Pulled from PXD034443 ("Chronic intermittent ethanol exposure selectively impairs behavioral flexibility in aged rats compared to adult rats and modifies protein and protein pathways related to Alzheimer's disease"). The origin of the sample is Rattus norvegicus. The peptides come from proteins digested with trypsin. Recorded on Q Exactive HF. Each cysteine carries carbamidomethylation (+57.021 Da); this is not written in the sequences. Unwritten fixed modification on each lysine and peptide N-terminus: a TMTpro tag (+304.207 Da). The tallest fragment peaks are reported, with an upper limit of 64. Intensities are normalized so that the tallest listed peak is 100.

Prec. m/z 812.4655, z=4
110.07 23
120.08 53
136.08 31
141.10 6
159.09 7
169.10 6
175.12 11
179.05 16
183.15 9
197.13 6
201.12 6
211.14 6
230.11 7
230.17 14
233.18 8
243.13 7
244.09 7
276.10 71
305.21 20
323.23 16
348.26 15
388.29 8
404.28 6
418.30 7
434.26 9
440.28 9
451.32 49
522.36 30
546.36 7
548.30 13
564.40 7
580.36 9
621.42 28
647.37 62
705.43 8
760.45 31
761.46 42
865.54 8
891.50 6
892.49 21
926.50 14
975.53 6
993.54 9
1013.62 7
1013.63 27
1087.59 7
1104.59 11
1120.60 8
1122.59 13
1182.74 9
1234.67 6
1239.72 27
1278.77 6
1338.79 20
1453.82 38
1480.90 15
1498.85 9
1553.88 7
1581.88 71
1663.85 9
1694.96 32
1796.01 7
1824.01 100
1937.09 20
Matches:
1) EKFPEVDQLEIIESFNVVAK | confident
Modified residues: only the fixed ones
Molecular formula: C131[13C]21H243N27[15N]6O43
Precursor error: -1.2 ppm
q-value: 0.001
Organism: Rattus norvegicus
Precursor neutral mass: 3245.833 Da
Explained peaks:
110.07 23 unknown
120.08 53 imm F
136.08 31 unknown
141.10 6 unknown
159.09 7 unknown
169.10 6 unknown
175.12 11 unknown
179.05 16 unknown
183.15 9 unknown
197.13 6 unknown
201.12 6 unknown
211.14 6 unknown
230.11 7 unknown
230.17 14 unknown
233.18 8 unknown
243.13 7 internal-LE
244.09 7 internal-DQ
276.10 71 unknown
305.21 20 cleaved tag
323.23 16 unknown
348.26 15 unknown
388.29 8 unknown
404.28 6 unknown
418.30 7 unknown
434.26 9 b1
440.28 9 unknown
451.32 49 y1
522.36 30 y2
546.36 7 unknown
548.30 13 unknown
564.40 7 unknown
580.36 9 unknown
621.42 28 y3
647.37 62 y9-NH3²⁺
705.43 8 unknown
760.45 31 unknown
761.46 42 unknown
865.54 8 unknown
891.50 6 unknown
892.49 21 unknown
926.50 14 unknown
975.53 6 unknown
993.54 9 unknown
1013.62 7 unknown
1013.63 27 b3
1087.59 7 unknown
1104.59 11 unknown
1120.60 8 unknown
1122.59 13 unknown
1182.74 9 unknown
1234.67 6 unknown
1239.72 27 b5
1278.77 6 unknown
1338.79 20 b6
1453.82 38 b7
1480.90 15 unknown
1498.85 9 unknown
1553.88 7 a8
1581.88 71 b8
1663.85 9 unknown
1694.96 32 b9
1796.01 7 a10
1824.01 100 b10
1937.09 20 b11